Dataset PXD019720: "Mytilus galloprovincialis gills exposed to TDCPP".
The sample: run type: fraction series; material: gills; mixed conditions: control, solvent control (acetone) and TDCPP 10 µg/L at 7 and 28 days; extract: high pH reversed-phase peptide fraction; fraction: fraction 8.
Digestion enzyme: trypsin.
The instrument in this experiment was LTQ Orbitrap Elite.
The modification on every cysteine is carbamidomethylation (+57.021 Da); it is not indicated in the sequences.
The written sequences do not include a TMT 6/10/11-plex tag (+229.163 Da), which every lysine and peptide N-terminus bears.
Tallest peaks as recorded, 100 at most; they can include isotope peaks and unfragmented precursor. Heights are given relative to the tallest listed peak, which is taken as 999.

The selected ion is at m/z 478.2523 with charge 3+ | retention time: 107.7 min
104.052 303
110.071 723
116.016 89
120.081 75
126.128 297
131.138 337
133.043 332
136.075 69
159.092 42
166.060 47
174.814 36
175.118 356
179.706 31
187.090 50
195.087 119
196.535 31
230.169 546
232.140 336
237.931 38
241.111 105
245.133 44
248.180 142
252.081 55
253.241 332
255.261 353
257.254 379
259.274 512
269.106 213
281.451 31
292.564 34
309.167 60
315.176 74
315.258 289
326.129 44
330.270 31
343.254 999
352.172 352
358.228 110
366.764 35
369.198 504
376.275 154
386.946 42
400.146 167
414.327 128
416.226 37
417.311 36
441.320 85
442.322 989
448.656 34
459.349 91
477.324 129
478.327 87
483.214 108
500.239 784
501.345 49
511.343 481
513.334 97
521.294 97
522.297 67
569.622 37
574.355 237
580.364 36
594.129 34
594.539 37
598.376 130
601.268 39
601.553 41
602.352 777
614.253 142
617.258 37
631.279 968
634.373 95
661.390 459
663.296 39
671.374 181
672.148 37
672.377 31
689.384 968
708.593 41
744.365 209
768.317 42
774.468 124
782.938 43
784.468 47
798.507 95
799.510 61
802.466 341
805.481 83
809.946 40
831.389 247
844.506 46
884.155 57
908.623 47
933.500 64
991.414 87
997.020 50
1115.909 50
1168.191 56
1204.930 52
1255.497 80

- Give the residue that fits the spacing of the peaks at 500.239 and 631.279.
  The difference is 131.040, which corresponds to methionine (M), residue mass 131.040.

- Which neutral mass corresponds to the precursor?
  1431.735 Da, the result of (m/z minus 1.00728) times 3.

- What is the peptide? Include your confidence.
    LVCSLMMHGR	99%

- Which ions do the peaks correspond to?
  175.118 y1, 232.140 y2, 369.198 y3, 500.239 y4, 631.279 y5, 744.365 y6, 831.389 y7, 343.254 b1, 442.322 b2, 602.352 b3, 689.384 b4, 802.466 b5, 933.500 b6, 352.172 y3-NH3, 483.214 y4-NH3, 614.253 y5-NH3, 671.374 b4-H2O, 315.258 a1, 414.327 a2, 574.355 a3, 661.390 a4, 774.468 a5, 195.087 HG internal, 241.111 MH-CO internal, 245.133 LM internal, 269.106 MH internal, 326.129 MHG internal, 400.146 MMH internal, 104.052 Imm-M, 110.071 Imm-H, 133.043 Imm-C(cam), 230.169 tag ion, 126.128 reporter, 131.138 reporter, 672.377 b4-H2O isotope

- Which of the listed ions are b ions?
  b1, b2, b3, b4, b5 and b6.

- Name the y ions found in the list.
  y1, y2, y3, y4, y5, y6 and y7.

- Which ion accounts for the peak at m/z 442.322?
  The identity of the m/z 442.322 peak is b2: the first 2 residues (LV), charge 1+.